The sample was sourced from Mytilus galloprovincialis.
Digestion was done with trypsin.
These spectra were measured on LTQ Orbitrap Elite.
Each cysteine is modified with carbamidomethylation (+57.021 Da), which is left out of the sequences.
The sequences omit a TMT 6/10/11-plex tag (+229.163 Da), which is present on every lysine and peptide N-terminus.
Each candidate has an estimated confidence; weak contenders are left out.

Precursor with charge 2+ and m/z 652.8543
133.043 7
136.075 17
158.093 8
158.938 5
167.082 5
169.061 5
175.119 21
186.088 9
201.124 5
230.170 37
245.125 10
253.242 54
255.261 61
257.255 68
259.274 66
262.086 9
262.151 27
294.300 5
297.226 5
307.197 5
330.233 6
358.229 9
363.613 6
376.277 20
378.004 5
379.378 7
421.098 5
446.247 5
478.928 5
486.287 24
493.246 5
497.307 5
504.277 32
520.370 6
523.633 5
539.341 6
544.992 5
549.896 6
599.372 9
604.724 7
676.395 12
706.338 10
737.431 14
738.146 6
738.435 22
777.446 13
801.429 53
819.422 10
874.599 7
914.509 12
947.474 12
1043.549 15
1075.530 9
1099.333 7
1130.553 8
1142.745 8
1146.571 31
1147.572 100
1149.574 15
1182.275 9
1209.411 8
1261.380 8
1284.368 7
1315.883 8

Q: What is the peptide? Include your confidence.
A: QQISDLESR (99%)

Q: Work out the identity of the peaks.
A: {"y1-NH3": 158.093, "y1": 175.119, "tag ion": 230.170, "y2-NH3": 245.125, "y2": 262.151, "a1": 330.233, "b1": 358.229, "b2": 486.287, "y4": 504.277, "b3": 599.372, "y6": 706.338, "b5": 801.429, "y7": 819.422, "b6": 914.509, "y8": 947.474, "b7": 1043.549}

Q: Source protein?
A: Huntingtin interacting protein 1 (MGAL_10B016943, A0A8B6DSU3), residues 141 to 149.

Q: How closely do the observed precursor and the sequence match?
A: The calculated m/z is 652.8540, so the error is +0.4 ppm.

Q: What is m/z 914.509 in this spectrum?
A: The m/z 914.509 peak is b6, meaning the first 6 residues (QQISDL), charge 1+.